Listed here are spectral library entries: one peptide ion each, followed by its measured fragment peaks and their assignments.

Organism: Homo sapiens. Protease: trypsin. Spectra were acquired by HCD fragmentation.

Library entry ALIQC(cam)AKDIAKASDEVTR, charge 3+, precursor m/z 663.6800
101.072	3	immonium Q
102.055	4	immonium E
110.072	18	?
120.081	11	?
129.103	100	?
130.086	3	?
136.076	23	?
147.113	13	?
157.134	30	a2
175.119	18	y1
185.129	22	b2
199.181	5	?
200.140	5	internal AK
201.124	5	internal VT
226.155	4	?
228.170	4	?
237.123	4	?
242.150	5	internal IQ
288.203	11	?
298.213	8	b3
453.239	10	y8(2+)
488.757	4	y9(2+)
504.278	9	y4
545.299	18	y10(2+)
558.615	5	?
558.944	9	?
564.619	9	y15(3+)
602.314	38	y16(3+)
619.304	5	y5
640.007	3	y17(3+)
640.341	11	?
643.361	5	?
646.326	4	?
646.811	25	?
647.062	31	?
651.658	3	?
653.870	16	?
657.680	10	precursor-H2O(3+)
702.380	12	y13(2+)
706.337	23	y6
721.403	14	?
742.230	3	?
758.875	5	?
777.376	33	y7
777.945	11	?
782.396	24	y14(2+)
787.371	4	?
801.416	4	?
810.393	3	?
827.482	4	?
837.418	5	y15-H2O(2+)
837.909	21	y15-NH3(2+)
846.422	35	y15(2+)
858.947	5	?
883.422	3	?
900.459	11	b8
902.965	33	y16(2+)
905.462	12	y8
915.989	4	?
1000.464	11	?
1013.547	10	b9
1039.542	9	?
1084.582	4	b10
1157.618	17	?
Match confidence: good

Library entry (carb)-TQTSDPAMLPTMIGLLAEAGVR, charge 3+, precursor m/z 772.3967
101.071	20	immonium Q
104.053	20	immonium M
113.071	9	?
120.081	21	?
127.050	17	?
129.102	13	?
136.076	26	?
141.066	20	?
169.097	21	internal PA
171.113	12	internal IG
171.149	13	?
175.119	23	y1
181.097	16	internal PT-H2O
199.108	12	internal PT
199.144	15	?
212.103	25	internal QT-H2O
226.155	8	?
230.114	20	internal QT
244.165	9	?
254.150	20	?
255.109	41	b2-H2O
273.119	13	b2
284.123	10	internal DPA
300.138	28	internal PAM
312.138	10	?
330.145	11	?
331.210	17	y3
356.157	14	b3-H2O
368.192	33	?
374.168	23	b3
385.226	13	?
402.247	28	y4
413.223	14	internal PAML
414.163	9	?
432.172	8	internal QTSD
443.184	17	b4-H2O
472.243	8	?
481.279	9	?
500.253	9	internal PTMIG
515.209	10	?
528.248	9	?
531.289	38	y5
533.220	8	?
558.213	12	b5-H2O
576.220	8	?
602.326	74	y6
615.276	8	?
664.376	10	y13(2+)
715.410	46	y7
716.426	15	?
744.312	10	b7
827.401	12	?
828.495	17	y8
844.383	8	?
885.516	100	y9
927.461	8	?
945.433	8	?
970.430	10	b9-H2O
998.600	30	y10
1042.497	10	?
1061.563	51	?
1129.642	10	y11
1230.541	13	?
1327.742	67	y13
Match confidence: firm

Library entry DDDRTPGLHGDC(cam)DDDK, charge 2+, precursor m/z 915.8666
110.071	12	immonium H
129.102	18	y1-H2O
130.086	8	y1-NH3
147.113	21	y1
175.118	12	?
235.118	8	?
262.139	51	y2
284.172	12	?
372.180	8	?
377.167	31	y3
492.189	10	y4
495.222	15	b9-H2O(2+)
502.188	19	b4
506.118	11	internal DC(cam)DD
516.314	15	?
518.283	46	?
575.237	8	a5
603.236	25	b5
608.302	19	?
640.336	9	?
652.223	47	y5
670.268	14	b12(2+)
678.160	9	?
688.398	13	?
727.782	33	b13(2+)
743.321	42	y13(2+)
757.303	11	b7
767.250	13	y6
776.283	9	b14-H2O(2+)
785.296	41	b14(2+)
791.824	9	y14-H2O(2+)
792.328	18	y14-NH3(2+)
800.835	100	y14(2+)
811.860	11	?
815.221	13	?
824.272	61	y7
837.940	21	?
842.402	18	a8
842.812	74	b15(2+)
851.813	28	?
858.351	34	y15(2+)
870.393	43	b8
896.477	8	?
897.487	26	?
898.340	8	?
899.464	13	?
906.467	78	?
906.855	82	precursor-H2O(2+)
907.324	57	?
907.845	34	?
917.492	81	?
926.472	15	?
928.492	11	?
961.329	34	y8
979.451	9	a9
1007.453	50	b9
1064.474	11	b10
1141.559	21	?
1179.499	30	b11
1228.498	20	y11
1229.469	9	?
1454.547	14	b13
1455.570	10	?
1569.582	15	b14
Match confidence: firm

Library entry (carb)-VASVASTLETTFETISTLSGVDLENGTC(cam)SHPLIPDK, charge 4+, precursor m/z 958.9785
115.087	26	a1
120.081	15	immonium F
129.102	5	y1-H2O
130.086	6	y1-NH3
143.081	33	b1
147.112	11	y1
185.092	6	internal PD-CO
187.144	7	internal TL-CO
213.086	7	internal PD
214.118	25	b2
215.139	7	internal TL
240.134	14	internal ASV-H2O
241.095	6	?
242.114	4	?
243.134	5	internal LE
258.145	8	internal ASV
262.139	6	y2
272.171	6	?
277.118	6	internal FE
283.140	78	b3-H2O
301.151	24	b3
341.182	6	y3-H2O
354.213	6	?
359.192	100	y3
360.154	5	internal TFE-H2O
378.167	5	internal TFE
382.208	76	b4-H2O
400.219	37	b4
461.202	4	?
471.256	41	b5
472.268	14	y4
540.273	6	b6-H2O
558.285	6	b6
574.286	4	?
623.316	10	?
641.324	12	b7-H2O
682.412	29	y6
754.410	16	b8-H2O
825.992	15	?
848.402	8	y15(2+)
866.440	5	?
897.939	5	y16(2+)
906.485	4	?
926.444	19	y17(2+)
969.965	30	y18(2+)
1026.503	11	y19(2+)
1066.527	5	y9
1068.531	5	y20-NH3(2+)
1077.031	7	y20(2+)
1111.540	5	y21-H2O(2+)
1112.529	4	?
1120.546	27	y21(2+)
1177.078	5	y22(2+)
1177.585	12	y22(2+) isotope
1224.610	7	y11
1227.623	8	y23(2+)
1292.122	6	y24(2+)
1338.643	12	y12
1365.677	5	y25(2+)
1366.147	5	?
1467.718	8	?
1493.719	5	?
1580.762	10	y14
1581.735	7	?
Match confidence: firm

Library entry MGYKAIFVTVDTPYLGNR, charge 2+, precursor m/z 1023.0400
129.103	41	?
136.076	38	immonium Y
175.119	9	y1
185.165	9	?
192.749	9	?
195.448	8	?
251.986	8	?
260.529	9	?
291.485	9	?
292.165	10	internal YK
352.129	9	b3
434.211	11	?
459.266	12	y4
467.937	13	?
533.261	18	b5-H2O
542.966	10	?
551.267	50	b5
664.353	40	b6
708.413	36	?
710.221	18	?
719.393	17	y6
796.420	14	?
811.422	22	b7
820.433	62	y7
910.494	23	b8
935.454	21	y8
1014.543	23	?
1015.526	17	?
1062.987	13	?
1135.571	59	y10
1234.651	39	y11
1381.720	100	y12
1383.659	14	?
1494.791	53	y13
1977.044	15	?
Match confidence: good